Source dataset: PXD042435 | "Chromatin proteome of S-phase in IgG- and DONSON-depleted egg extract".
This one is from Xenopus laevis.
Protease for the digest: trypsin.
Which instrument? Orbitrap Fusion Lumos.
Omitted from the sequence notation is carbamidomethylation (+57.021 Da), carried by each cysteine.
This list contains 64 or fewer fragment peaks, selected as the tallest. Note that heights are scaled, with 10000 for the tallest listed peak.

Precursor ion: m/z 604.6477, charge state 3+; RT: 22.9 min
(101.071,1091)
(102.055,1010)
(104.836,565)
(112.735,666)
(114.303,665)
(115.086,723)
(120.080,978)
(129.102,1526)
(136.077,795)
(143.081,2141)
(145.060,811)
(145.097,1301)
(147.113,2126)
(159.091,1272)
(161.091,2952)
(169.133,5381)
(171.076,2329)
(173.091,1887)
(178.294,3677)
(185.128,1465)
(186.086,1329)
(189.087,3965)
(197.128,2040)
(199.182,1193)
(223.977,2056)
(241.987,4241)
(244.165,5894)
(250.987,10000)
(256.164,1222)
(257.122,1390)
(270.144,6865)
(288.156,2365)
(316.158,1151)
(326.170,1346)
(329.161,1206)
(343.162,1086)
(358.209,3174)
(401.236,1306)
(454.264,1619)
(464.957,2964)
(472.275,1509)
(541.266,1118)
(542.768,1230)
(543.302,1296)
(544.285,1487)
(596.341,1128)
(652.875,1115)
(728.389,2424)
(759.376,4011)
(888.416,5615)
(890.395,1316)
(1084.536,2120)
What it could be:
1. TSVLAAANPVESQWNPK, 99%
Molecular formula: C80H126N22O26; Theoretical neutral mass: 1810.9214 Da; Precursor mass error: -0.1 ppm; Bonds covered: 11 of 16; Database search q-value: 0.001; Precursor neutral mass: 1810.921 Da
Peak identities: 270.144 (b3-H2O), 244.165 (y2), 888.416 (y7), 169.133 (internal PV-CO), 759.376 (y6), 189.087 (b2), 358.209 (y3), 161.091 (a2), 728.389 (b8), 288.156 (b3), 171.076 (b2-H2O), 143.081 (internal AA), 147.113 (y1), 1084.536 (y9), 197.128 (internal PV), 454.264 (b5-H2O), 129.102 (y1-H2O), 472.275 (b5), 544.285 (y4), 185.128 (internal LA), 257.122 (internal AAN), 326.170 (internal PVE), 186.086 (internal AN), 401.236 (b4), 159.091 (imm(W)), 542.768 (y9^2), 256.164 (internal LAA), 596.341 (b7-H2O), 101.071 (imm(Q)), 102.055 (imm(E)), 115.086 (internal AA-CO)